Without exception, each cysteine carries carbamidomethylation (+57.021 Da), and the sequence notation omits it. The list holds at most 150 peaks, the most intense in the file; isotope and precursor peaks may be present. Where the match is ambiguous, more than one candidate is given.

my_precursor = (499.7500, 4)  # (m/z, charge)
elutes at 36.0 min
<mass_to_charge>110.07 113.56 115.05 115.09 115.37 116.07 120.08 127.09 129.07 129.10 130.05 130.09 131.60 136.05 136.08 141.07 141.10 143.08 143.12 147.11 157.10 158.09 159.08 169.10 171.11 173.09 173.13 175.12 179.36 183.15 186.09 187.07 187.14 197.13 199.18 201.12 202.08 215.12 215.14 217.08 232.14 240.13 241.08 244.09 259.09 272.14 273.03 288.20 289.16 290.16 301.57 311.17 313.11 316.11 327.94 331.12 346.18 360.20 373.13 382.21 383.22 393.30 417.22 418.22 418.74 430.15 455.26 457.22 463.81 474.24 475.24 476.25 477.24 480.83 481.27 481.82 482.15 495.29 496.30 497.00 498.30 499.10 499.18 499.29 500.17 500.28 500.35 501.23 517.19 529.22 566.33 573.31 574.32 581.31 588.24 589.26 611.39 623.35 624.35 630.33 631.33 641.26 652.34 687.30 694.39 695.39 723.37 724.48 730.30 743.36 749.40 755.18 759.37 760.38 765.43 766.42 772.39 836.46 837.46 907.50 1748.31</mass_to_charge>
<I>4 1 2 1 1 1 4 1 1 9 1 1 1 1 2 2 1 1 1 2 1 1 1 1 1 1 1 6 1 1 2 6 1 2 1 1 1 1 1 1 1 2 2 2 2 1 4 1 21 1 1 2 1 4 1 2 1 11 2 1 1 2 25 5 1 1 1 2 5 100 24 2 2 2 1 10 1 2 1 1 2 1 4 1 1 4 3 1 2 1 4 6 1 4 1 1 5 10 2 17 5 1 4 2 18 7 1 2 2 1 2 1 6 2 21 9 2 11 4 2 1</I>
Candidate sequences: {"LPAAAAAGAAAASGGEEGVGGAGGR": "99%"}
Precursor mass error: -3.0 ppm | Matched intensity: 76% | Bonds covered: 16 of 24 | From protein: Exocyst complex component 8 (EXOC8, Q8IYI6) | Location: 106-130 | Protein's organism: Homo sapiens
Ions assigned: 474.24 y_6, 417.22 y_5, 475.24 y_6 M+1, 289.16 y_3, 765.43 b_10, 694.39 b_9, 630.33 y_8, 360.20 y_4, 836.46 b_11, 623.35 b_8, 129.10 internal-GV-CO, 766.42 b_10 M+1, 695.39 b_9 M+1, 759.37 y_9, 573.31 y_7, 175.12 y_1, 187.07 internal-GE, 418.22 y_5 M+1, 631.33 y_8 M+1, 566.33 b_7, 837.46 b_11 M+1, 316.11 internal-GEE, 244.09 internal-GGE, 476.25 y_6 M+2, 115.05 internal-GG, 495.29 b_6, 373.13 internal-GGEE, 240.13 internal-PAA, 624.35 b_8 M+1, 760.38 y_9 M+1, 331.12 internal-SGGE, 141.07 internal-AS-H2O, 241.08 internal-EE-H2O, 186.09 internal-GGA, 259.09 internal-EE, 907.50 b_12, 457.22 y_6-NH3, 311.17 internal-PAAA, 382.21 internal-PAAAA, 159.08 internal-AS, 574.32 y_7 M+1, 115.09 internal-AA-CO, 158.09 y_1-NH3, 143.08 internal-AA, 272.14 y_3-NH3, 496.30 b_6 M+1, 290.16 y_3 M+1, 202.08 internal-SGG, 232.14 y_2, 183.15 a_2, 129.07 internal-AG, 157.10 internal-GV, 215.12 y_2-NH3, 141.10 internal-PA-CO, 169.10 internal-PA

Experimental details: Taxon: Homo sapiens. Acquired with HCD fragmentation.